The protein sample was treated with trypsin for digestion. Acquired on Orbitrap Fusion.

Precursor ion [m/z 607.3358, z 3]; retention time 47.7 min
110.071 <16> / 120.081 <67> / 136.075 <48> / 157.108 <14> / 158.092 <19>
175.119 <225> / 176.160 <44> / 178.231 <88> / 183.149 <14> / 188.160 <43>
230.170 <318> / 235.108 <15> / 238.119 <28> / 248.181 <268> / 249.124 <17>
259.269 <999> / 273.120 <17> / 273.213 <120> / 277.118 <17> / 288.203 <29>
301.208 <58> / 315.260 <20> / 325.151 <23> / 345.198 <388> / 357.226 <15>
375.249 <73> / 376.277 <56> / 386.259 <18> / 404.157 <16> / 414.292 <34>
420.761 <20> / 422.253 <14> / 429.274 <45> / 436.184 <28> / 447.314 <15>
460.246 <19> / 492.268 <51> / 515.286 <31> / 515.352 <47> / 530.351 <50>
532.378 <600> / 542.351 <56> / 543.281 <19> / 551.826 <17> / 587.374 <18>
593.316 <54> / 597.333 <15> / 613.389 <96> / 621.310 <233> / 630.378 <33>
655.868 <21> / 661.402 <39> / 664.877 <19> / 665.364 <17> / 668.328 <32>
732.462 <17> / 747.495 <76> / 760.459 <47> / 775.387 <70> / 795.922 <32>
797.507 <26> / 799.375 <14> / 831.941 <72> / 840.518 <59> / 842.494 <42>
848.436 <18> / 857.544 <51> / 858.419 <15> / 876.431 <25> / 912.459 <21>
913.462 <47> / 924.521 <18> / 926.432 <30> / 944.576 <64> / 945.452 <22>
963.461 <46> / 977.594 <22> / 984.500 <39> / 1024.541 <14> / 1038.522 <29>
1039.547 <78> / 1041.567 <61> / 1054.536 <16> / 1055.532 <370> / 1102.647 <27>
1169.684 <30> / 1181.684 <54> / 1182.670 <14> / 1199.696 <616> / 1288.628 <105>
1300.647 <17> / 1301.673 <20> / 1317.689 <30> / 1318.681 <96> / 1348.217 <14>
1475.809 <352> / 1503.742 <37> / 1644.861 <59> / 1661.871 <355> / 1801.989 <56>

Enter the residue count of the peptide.
12 residues in total.

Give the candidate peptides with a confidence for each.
{"[+229.1629]-N[+0.9840]FEPGTSPLDK[+229.1629]R": "99%"}

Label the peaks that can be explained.
y_1 = 175.119 | y_2 = 532.378 | y_5 = 857.544 | y_5++ = 429.274 | y_6 = 944.576 | y_8 = 1102.647 | y_8++ = 551.826 | y_9 = 1199.696 | y_10++ = 664.877 | y_11 = 1475.809 | b_1 = 345.198 | b_2 = 492.268 | b_3 = 621.310 | b_5 = 775.387 | b_6 = 876.431 | b_7 = 963.461 | b_10 = 1288.628 | y_1-H2O = 157.108 | y_1-NH3 = 158.092 | y_2-NH3 = 515.352 | y_3-NH3 = 630.378 | y_5-NH3 = 840.518 | y_5-NH3++ = 420.761 | y_9-H2O = 1181.684 | y_9-NH3 = 1182.670 | y_10-H2O++ = 655.868 | b_6-H2O = 858.419 | b_7-H2O = 945.452 | a_3 = 593.316 | a_6 = 848.436 | int. FE-CO = 249.124 | int. FE = 277.118 | immonium F = 120.081 | cleaved tag = 230.170

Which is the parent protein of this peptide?
Spore photoproduct lyase (splB, P37956), residues 205 to 216.

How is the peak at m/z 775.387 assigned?
The peak at m/z 775.387 belongs to b_5, i.e. the first 5 residues (NFEPG), charge 1+.